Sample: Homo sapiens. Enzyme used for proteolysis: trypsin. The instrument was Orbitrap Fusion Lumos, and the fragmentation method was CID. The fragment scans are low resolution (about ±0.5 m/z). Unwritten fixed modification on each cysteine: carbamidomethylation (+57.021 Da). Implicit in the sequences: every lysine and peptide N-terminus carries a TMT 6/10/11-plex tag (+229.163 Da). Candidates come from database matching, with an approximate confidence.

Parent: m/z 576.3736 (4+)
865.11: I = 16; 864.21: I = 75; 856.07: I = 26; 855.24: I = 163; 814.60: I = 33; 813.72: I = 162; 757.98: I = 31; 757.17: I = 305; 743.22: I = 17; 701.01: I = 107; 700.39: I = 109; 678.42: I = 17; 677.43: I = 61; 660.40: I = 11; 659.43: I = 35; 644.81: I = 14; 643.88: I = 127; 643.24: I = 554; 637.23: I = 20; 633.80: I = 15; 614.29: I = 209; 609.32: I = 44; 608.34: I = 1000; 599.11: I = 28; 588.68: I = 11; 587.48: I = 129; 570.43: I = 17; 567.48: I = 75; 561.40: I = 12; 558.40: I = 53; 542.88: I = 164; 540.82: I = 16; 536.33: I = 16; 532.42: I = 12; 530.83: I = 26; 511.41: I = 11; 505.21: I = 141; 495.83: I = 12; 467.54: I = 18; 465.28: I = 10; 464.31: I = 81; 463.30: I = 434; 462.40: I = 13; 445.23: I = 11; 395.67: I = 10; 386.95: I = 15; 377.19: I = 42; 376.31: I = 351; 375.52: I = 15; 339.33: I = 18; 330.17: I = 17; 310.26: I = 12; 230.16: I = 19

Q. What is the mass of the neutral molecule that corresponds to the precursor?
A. Evaluating 4 × (m/z − 1.00728) gives 2301.465 Da.

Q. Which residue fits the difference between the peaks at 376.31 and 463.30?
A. Observed difference: 86.99. Matching residue: serine (S). Residue mass: 87.03.

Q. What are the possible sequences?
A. LKVNFLPEIITLSK [confident]

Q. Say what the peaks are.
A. 376.31 is y_1 | 377.19 is y_1 13C | 463.30 is y_2 | 464.31 is y_2 13C | 530.83 is b_5++ | 558.40 is y_3-H2O | 587.48 is b_6++ | 659.43 is y_4-H2O | 660.40 is y_4-H2O 13C | 677.43 is y_4 | 678.42 is y_4 13C | 700.39 is b_8++ or b_2 | 757.17 is b_9++ | 813.72 is b_10++ | 855.24 is b_11-H2O++ | 864.21 is b_11++

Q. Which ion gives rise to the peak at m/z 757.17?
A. The ion observed at m/z 757.17 is b_9++. It represents the first 9 residues (LKVNFLPEI), charge 2+.

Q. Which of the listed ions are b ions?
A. b5, b6, b9, b10 and b11.

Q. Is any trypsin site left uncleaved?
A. Cleavage was missed after K2, for a total of 1.